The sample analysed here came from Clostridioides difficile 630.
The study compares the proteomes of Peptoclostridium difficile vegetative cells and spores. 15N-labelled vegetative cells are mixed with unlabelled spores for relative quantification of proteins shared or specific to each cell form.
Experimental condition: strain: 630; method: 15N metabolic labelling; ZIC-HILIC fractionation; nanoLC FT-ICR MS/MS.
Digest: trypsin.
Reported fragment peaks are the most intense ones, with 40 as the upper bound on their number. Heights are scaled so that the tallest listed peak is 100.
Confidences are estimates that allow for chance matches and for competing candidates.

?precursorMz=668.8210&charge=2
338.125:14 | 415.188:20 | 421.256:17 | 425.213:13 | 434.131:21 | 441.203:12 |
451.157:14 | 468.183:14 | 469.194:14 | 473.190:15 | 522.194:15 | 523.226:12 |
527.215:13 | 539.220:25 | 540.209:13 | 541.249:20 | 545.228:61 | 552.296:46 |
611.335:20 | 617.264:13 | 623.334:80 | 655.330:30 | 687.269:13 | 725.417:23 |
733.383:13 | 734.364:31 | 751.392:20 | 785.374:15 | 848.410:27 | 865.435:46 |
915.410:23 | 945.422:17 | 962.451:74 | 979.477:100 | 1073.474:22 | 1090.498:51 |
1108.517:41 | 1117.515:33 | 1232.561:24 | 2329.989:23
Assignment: DIENNQAMVFR
How sure: confident, 99%
Theoretical neutral mass: 1335.6241 Da
Error: +2.5 ppm
Backbone bonds with an ion: 7 of 10
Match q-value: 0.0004
Source protein: Proline--tRNA ligase 2 (proS2, Q18CD7)
Taxon: Clostridioides difficile
Measured neutral mass: 1335.627 Da
Ion assignments:
338.125:14 (?) | 415.188:20 (?) | 421.256:17 (y3) | 425.213:13 (?) | 434.131:21 (?) | 441.203:12 (?) |
451.157:14 (?) | 468.183:14 (?) | 469.194:14 (?) | 473.190:15 (?) | 522.194:15 (?) | 523.226:12 (?) |
527.215:13 (?) | 539.220:25 (?) | 540.209:13 (?) | 541.249:20 (?) | 545.228:61 (?) | 552.296:46 (y4) |
611.335:20 (?) | 617.264:13 (?) | 623.334:80 (y5) | 655.330:30 (?) | 687.269:13 (?) | 725.417:23 (?) |
733.383:13 (?) | 734.364:31 (y6-NH3) | 751.392:20 (y6) | 785.374:15 (?) | 848.410:27 (y7-NH3) | 865.435:46 (y7) |
915.410:23 (?) | 945.422:17 (?) | 962.451:74 (y8-NH3) | 979.477:100 (y8) | 1073.474:22 (?) | 1090.498:51 (?) |
1108.517:41 (y9) | 1117.515:33 (?) | 1232.561:24 (?) | 2329.989:23 (?)